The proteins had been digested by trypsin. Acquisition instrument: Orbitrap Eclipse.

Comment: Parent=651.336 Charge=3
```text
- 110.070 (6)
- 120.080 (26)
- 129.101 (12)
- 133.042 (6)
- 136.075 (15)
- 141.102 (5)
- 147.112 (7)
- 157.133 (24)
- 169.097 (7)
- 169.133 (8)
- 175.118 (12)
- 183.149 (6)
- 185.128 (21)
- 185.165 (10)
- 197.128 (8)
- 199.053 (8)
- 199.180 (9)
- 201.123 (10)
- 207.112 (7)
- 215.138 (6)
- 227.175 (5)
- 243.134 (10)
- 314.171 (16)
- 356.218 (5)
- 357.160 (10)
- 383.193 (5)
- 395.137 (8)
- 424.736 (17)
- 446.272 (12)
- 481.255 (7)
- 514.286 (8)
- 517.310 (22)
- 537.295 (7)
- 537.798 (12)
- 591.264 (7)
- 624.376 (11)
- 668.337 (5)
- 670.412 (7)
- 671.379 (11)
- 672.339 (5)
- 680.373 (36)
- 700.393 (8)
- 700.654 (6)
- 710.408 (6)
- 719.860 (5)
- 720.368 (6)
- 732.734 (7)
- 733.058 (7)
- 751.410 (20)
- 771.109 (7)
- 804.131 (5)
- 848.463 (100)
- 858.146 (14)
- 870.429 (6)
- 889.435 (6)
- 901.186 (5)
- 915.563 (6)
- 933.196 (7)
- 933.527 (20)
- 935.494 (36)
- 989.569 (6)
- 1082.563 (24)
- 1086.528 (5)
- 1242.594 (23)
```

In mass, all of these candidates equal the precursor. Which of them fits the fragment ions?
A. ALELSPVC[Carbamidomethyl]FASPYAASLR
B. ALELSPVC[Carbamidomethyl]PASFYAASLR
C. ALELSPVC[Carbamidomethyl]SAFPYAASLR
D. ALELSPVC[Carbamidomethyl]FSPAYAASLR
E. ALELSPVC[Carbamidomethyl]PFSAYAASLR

D

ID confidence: 0.99
Identified fragments:
y8 848.463
y9 935.494
y6 680.373
imm. F 120.080
a2 157.133
y10 1082.563
y11 1242.594
y5 517.310
b2 185.128
y7 751.410
y8++ 424.736
b3 314.171
imm. Y 136.075
y4 446.272
y1 175.118
LE internal 243.134
LS internal 201.123
PVC[Carbamidomethyl] internal 357.160
b5 514.286
PV-CO internal 169.133
PV internal 197.128
C[Carbamidomethyl]FS internal 395.137
PVC[Carbamidomethyl]FS internal 591.264
PA internal 169.097
y13++ iso1 720.368
imm. C(cam) 133.042
b7 710.408
LE-CO internal 215.138
y13++ 719.860
LEL internal 356.218
PA-CO internal 141.102
b10-H2O 1086.528